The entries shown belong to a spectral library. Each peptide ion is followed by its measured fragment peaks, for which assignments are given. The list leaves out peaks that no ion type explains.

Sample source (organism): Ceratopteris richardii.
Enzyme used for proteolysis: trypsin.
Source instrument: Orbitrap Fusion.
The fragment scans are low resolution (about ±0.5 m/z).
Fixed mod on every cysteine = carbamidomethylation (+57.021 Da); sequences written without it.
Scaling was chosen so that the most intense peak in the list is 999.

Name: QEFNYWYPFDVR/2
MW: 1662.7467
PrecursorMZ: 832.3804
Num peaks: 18
274.24 63 y2
633.33 570 y5
634.39 130 y5 M+1
665.30 364 b5-NH3
666.29 100 b5-NH3 M+1
703.73 60 y10 2+
796.33 533 y6
797.41 227 y6 M+1
823.46 999 precursor-H2O 2+
851.33 71 b6-NH3
868.43 59 b6
982.47 378 y7
983.46 222 y7 M+1
1014.30 124 b7-NH3
1031.42 112 b7
1032.58 78 b7 M+1
1372.54 183 b10-H2O
1406.63 132 y10
Est. probability: 0.99

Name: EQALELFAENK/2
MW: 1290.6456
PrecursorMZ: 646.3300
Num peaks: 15
311.13 136 b3-H2O
390.17 78 y3
424.13 149 b4-H2O
461.22 223 y4
553.21 158 b5-H2O
581.80 106 y10 2+
608.30 227 y5
636.88 999 precursor-H2O 2+
666.27 123 b6-H2O
721.36 294 y6
722.41 80 y6 M+1
850.35 255 y7
851.35 103 y7 M+1
963.51 81 y8
1034.57 107 y9
Est. probability: 0.99